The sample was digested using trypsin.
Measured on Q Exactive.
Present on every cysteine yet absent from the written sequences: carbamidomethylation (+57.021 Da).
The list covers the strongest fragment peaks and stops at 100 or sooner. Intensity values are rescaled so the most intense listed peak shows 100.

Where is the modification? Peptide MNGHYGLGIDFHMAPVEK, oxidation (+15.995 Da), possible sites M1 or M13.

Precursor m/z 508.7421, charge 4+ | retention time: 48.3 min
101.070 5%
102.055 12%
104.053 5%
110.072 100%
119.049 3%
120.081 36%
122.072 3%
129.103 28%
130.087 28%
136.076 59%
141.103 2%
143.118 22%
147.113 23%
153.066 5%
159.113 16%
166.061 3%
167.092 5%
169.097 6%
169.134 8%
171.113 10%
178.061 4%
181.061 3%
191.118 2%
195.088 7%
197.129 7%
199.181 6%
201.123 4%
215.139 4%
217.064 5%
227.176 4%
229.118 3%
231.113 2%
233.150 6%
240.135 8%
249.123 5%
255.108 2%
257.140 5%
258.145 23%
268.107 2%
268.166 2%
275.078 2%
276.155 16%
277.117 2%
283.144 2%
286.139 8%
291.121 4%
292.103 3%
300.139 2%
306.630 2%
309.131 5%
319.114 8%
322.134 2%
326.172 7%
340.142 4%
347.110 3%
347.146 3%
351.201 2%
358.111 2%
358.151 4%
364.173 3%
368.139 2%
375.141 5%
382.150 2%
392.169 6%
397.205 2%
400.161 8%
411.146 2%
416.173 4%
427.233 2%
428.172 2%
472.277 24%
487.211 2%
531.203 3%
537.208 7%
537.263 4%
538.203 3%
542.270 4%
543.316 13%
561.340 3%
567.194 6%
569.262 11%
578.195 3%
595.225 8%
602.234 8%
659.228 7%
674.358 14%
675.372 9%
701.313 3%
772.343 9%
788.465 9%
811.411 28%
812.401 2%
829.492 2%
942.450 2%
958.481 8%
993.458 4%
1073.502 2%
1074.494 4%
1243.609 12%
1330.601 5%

When tested against y(6) at 674.358, y(7) at 811.411 and y(11) at 1243.609, the placement at M1 holds and the placement at M13 does not. The modification sits at M1, so the peptide is M(+15.99)NGHYGLGIDFHMAPVEK.

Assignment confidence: 99%
Fragment assignments: 102.06 Imm-E, 104.05 Imm-M, 110.07 Imm-H, 120.08 Imm-F, 129.10 y(1)-H2O, 130.09 y(1)-NH3, 136.08 Imm-Y, 141.10 internal AP-CO, 143.12 internal GL-CO, 147.11 y(1), 167.09 internal GH-CO, 169.10 internal AP, 169.13 internal PV-CO, 171.11 internal GL, 195.09 internal GH, 197.13 internal PV, 201.12 internal ID-CO, 229.12 internal ID, 255.11 b(3)-CH4SO, 258.15 y(2)-H2O, 268.17 internal APV, 276.16 y(2), 286.14 internal GID, 300.14 internal MAP, 309.13 internal NGH, 326.17 internal PVE, 340.14 internal HMA, 358.15 internal GHY, 392.17 b(4)-CH4SO, 397.21 y(7)-H2O(2+), 400.16 internal DFH, 416.17 internal FHM, 472.28 y(4), 487.21 internal FHMA, 531.20 internal DFHM, 537.26 y(9)(2+), 543.32 y(5), 659.23 b(6)-NH3, 674.36 y(6), 811.41 y(7), 958.48 y(8), 1073.50 y(9), 1243.61 y(11)